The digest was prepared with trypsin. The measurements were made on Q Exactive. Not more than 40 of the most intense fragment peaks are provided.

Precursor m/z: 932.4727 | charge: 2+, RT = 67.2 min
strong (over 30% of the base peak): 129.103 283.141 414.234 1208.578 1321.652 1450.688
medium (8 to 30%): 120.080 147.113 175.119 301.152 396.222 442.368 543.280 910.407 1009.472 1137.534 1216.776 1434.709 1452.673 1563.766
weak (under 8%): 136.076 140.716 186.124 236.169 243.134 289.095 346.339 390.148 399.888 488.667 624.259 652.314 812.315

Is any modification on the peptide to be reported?
Yes, it carries deamidation on N1.

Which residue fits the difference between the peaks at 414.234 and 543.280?
For a gap of 129.046, the match is glutamate (E), with residue mass 129.043.

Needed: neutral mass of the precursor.
Multiplying (m/z − 1.00728) by 2 gives a neutral mass of 1862.931 Da.

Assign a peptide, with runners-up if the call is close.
{"N(deam)GKIELAQVEEFMQAR": "high, 95%"}

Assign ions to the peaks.
175.119 -> y_1 +R, 652.314 -> y_5, 910.407 -> y_7 +EE, 1009.472 -> y_8 +V, 1137.534 -> y_9 +Q, 1208.578 -> y_10 +A, 1321.652 -> y_11 +L, 1450.688 -> y_12 +E, 1563.766 -> y_13 +I, 301.152 -> b_3 +N(deam)GK, 414.234 -> b_4 +I, 543.280 -> b_5 +E, 283.141 -> b_3-H2O, 396.222 -> b_4-H2O, 186.124 -> int(GK), 243.134 -> int(IE), 120.080 -> imm(F)

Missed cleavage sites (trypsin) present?
The chain stayed uncut after K3, which makes 1.